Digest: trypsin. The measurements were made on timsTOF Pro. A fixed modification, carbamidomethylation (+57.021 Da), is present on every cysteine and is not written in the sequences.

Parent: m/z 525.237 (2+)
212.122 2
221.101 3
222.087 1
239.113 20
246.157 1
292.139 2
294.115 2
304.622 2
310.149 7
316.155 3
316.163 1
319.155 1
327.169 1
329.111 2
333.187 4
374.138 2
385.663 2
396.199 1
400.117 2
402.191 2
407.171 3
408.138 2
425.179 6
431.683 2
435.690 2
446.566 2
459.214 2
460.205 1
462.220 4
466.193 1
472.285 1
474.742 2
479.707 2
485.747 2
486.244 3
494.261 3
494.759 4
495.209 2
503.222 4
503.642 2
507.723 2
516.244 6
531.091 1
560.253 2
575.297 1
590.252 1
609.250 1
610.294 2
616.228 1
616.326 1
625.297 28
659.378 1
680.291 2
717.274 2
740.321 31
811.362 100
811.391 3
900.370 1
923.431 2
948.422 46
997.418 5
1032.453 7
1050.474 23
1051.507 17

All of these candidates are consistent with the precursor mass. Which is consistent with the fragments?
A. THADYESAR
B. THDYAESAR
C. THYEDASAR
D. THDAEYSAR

(A)
In terms of matched b and y ions, the counts are 10 for A, 6 for B, 6 for C and 8 for D.

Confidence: almost certain, 99%
Labelled peaks:
b(2)-H2O: 221.10
b(2): 239.11
y(2): 246.16
b(3)-H2O: 292.14
b(3): 310.15
y(3)-NH3: 316.16
y(3): 333.19
b(4)-H2O: 407.17
int(DYE): 408.14
b(4): 425.18
y(8)-NH3++: 466.19
y(5): 625.30
b(6): 717.27
y(6): 740.32
y(7): 811.36
y(8): 948.42